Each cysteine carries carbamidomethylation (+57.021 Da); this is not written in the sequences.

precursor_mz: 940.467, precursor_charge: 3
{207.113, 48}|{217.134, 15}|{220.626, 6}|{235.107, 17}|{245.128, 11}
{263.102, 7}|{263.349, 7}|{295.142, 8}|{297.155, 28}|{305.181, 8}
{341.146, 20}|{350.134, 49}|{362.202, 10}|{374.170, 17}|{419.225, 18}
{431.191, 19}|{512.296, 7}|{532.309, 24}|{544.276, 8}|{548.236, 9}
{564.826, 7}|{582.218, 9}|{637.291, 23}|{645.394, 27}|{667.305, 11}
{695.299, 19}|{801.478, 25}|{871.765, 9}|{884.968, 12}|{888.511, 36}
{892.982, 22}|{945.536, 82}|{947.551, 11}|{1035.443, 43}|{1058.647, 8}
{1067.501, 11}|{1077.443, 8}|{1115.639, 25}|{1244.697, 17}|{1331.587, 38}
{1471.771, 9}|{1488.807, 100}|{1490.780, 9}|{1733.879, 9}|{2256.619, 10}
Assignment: FFGDDLPDQPAQPFEGLGSGVIINASK (confidence 99%)
PTMs: none
Elemental formula: C128H191N31O41
Calculated monoisotopic mass: 2818.3814 Da
Matched intensity: 72%
Bond coverage: 14 of 26
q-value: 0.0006
Observed mass: 2818.379 Da
Residues whose order the peaks leave open: G3-D5, P7-Q9, P10-Q12, P13-F14, G16-L17, G20-V21, A25-K27
What each peak is: y15 = 1488.807, y10 = 945.536, b9 = 1035.443, b12 = 1331.587, y9 = 888.511, int QPA = 297.155, y6 = 645.394, y8 = 801.478, y12 = 1115.639, y5 = 532.309, int PDQPAQ = 637.291, y18 2+ = 892.982, int PDQ = 341.146, int PFEG = 431.191, b6 = 695.299, y4 = 419.225, int PFE = 374.170, y13 = 1244.697, int PF-CO = 217.134, int PF = 245.128, a6 = 667.305, y15-NH3 = 1471.771, b5 = 582.218, b2 = 295.142, int PFEGL = 544.276, y3 = 305.181

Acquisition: Digestion protease: trypsin. The instrument was Q Exactive Plus.